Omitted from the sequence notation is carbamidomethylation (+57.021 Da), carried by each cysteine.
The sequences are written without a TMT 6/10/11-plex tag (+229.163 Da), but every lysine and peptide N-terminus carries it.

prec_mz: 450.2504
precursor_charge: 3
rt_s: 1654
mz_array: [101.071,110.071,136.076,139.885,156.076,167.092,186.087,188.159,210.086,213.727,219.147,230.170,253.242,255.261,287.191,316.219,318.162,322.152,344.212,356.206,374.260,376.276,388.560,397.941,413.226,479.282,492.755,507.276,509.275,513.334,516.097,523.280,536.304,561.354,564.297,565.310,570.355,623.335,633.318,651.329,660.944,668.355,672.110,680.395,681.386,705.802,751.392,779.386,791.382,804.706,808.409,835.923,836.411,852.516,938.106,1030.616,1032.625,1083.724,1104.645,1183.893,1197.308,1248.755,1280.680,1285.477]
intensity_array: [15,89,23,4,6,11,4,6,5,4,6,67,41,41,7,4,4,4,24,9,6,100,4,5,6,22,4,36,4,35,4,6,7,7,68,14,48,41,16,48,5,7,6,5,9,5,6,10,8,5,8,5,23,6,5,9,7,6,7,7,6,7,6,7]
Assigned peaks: Imm-Q = 101.071 | Imm-H = 110.071 | Imm-Y = 136.076 | internal QG = 186.087 | tag ion = 230.170 | b1 = 287.191 | a2 = 316.219 | b2 = 344.212 | y1 = 376.276 | y6-NH3^2 = 413.226 | a3 = 479.282 | b3 = 507.276 | y2 = 513.334 | a4 = 536.304 | b4 = 564.297 | y3 = 570.355 | a5 = 623.335 | b5-H2O = 633.318 | b5 = 651.329 | y4-NH3 = 681.386 | a6 = 751.392 | b6 = 779.386 | a7 = 808.409 | b7 = 836.411
First choice: GGYGSQGHK
Estimated confidence: very high, 99%
Runners-up: -
Modifications: only the fixed ones | Monoisotopic mass: 1347.7301 Da | Explained intensity: 69% | Taxon: Mytilus galloprovincialis | Measured neutral mass: 1347.729 Da | Order not shown by the fragments: none

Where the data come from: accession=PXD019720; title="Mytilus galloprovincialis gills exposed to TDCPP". Organism: Mytilus galloprovincialis. Experimental condition: run type: fraction series; material: gills; mixed conditions: control, solvent control (acetone) and TDCPP 10 µg/L at 7 and 28 days; extract: high pH reversed-phase peptide fraction; fraction: fraction 7. The enzyme used for digestion was trypsin. Spectra from LTQ Orbitrap Elite.